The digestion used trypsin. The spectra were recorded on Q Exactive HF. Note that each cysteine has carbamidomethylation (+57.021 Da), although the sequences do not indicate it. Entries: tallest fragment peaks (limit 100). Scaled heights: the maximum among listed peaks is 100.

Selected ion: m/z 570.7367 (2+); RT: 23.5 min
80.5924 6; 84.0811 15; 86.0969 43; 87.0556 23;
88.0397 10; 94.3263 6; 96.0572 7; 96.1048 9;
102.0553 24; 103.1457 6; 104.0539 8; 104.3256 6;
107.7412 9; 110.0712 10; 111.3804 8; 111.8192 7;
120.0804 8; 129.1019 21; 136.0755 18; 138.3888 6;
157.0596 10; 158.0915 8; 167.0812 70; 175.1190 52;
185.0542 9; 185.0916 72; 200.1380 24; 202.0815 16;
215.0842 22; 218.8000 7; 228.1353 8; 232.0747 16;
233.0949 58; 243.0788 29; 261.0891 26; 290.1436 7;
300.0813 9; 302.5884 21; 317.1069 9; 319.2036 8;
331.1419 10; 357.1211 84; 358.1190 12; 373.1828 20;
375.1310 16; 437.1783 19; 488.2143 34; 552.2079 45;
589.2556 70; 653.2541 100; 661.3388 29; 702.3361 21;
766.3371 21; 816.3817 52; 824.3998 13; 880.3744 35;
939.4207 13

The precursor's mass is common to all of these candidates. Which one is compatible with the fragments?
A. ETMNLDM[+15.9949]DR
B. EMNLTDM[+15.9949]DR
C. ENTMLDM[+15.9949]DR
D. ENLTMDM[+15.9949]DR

Which one? B, EMNLTDM[+15.9949]DR.

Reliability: 0.99
Peaks accounted for:
mz,ion
653.2541,y5
357.1211,b3-H2O
589.2556,b5
233.0949,a2
175.1190,y1
816.3817,y7-CH4SO
552.2079,y4
86.0969,L/I immonium
880.3744,y7
488.2143,b4
243.0788,b2-H2O
261.0891,b2
102.0553,a1
87.0556,N immonium
702.3361,y6-CH4SO
766.3371,y6
373.1828,y3-CH4SO
437.1783,y3
375.1310,b3
88.0397,D immonium
104.0539,M immonium
158.0915,y1-NH3
290.1436,y2